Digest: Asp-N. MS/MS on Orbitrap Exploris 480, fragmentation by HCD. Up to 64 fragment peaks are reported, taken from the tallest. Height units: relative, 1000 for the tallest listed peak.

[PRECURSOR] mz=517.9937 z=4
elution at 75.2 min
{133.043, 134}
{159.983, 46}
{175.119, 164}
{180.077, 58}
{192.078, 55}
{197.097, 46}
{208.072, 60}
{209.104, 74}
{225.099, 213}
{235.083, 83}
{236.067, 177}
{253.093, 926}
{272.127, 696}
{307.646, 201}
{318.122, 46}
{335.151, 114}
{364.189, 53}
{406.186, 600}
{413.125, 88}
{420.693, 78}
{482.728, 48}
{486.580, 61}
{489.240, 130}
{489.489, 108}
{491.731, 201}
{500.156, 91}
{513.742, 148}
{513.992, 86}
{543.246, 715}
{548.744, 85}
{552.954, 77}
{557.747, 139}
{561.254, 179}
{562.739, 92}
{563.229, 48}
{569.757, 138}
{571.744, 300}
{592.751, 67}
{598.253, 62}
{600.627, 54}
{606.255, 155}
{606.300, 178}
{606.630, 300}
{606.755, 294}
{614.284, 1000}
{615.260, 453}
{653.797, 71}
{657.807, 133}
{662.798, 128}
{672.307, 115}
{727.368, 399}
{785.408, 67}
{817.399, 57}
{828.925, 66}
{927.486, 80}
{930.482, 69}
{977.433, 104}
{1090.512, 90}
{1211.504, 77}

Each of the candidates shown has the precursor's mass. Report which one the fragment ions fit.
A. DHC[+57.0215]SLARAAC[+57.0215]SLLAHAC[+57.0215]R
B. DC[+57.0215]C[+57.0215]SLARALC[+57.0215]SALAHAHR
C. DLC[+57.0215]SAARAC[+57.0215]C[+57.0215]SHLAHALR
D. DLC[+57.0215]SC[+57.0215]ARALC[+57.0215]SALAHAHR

A
Matched b and y ion counts: 21 for A, 1 for B, 2 for C and 2 for D.

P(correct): 0.99
Annotation: 133.043 is imm. C(cam), 175.119 is y1+, 209.104 is int(AH), 225.099 is a2+, 235.083 is b2-H2O+, 253.093 is b2+, 272.127 is y4++, 307.646 is y5++, 318.122 is y2-NH3+, 335.151 is y2+, 364.189 is y6++, 406.186 is y3+, 413.125 is b3+, 420.693 is b7++, 482.728 is b9-H2O++, 489.240 is y17++++, 489.489 is y17++++ M+1, 491.731 is b9++, 500.156 is b4+, 513.742 is prec-NH3++++, 513.992 is prec-NH3++++ M+1, 543.246 is y4+, 552.954 is y15+++, 562.739 is b10-H2O++, 563.229 is b10-NH3++, 571.744 is b10++, 606.255 is b11-H2O++, 606.300 is y16+++, 606.630 is y16+++ M+1, 606.755 is b11-NH3++, 614.284 is y5+, 615.260 is b11++, 662.798 is b12-H2O++, 727.368 is y6+, 785.408 is y14++, 828.925 is y15++, 927.486 is y8+, 1211.504 is b11-H2O+